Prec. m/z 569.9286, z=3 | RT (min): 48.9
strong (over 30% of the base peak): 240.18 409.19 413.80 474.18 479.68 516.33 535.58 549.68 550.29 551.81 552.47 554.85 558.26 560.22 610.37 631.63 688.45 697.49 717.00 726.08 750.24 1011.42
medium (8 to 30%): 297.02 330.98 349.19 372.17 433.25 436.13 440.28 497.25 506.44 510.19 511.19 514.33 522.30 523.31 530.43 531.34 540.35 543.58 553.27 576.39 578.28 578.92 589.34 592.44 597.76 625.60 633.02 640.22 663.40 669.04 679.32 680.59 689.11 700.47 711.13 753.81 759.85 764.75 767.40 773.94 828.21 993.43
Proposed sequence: GSIGGGFSSGGFSGGSFSR
Probability: 0.50
Close rivals: GSLGGGFSSGGFSGGSFSR (prob. 0.50)
Leucine and isoleucine cannot be told apart here.
Peak labels (first sequence): 549.68 (b13²⁺); 697.49 (y15²⁺ or y7); 726.08 (y16²⁺); 610.37 (y6); 409.19 (y3); 479.68 (y10²⁺); 1011.42 (b12); 750.24 (b9); 506.44 (b12²⁺); 578.28 (b14²⁺); 597.76 (b15-H2O²⁺); 523.31 (y11²⁺); 993.43 (b12-H2O); 663.40 (b8); 767.40 (b18²⁺); 576.39 (b7); 669.04 (y14²⁺); 349.19 (y7²⁺); 497.25 (b12-H2O²⁺); 640.22 (y13²⁺); 372.17 (b5); 679.32 (y7-H2O)

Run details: The analysed material came from Canis lupus familiaris. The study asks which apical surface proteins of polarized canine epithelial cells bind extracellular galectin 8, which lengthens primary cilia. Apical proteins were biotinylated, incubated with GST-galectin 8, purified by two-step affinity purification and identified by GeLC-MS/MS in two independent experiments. Sample details: treatment: GST-galectin 8 pull-down; extract: apical biotinylation and two-step affinity purification. The protease used was trypsin. Acquisition details: instrument LTQ Orbitrap Elite, fragmentation CID. Fragment tolerance: 0.5 m/z.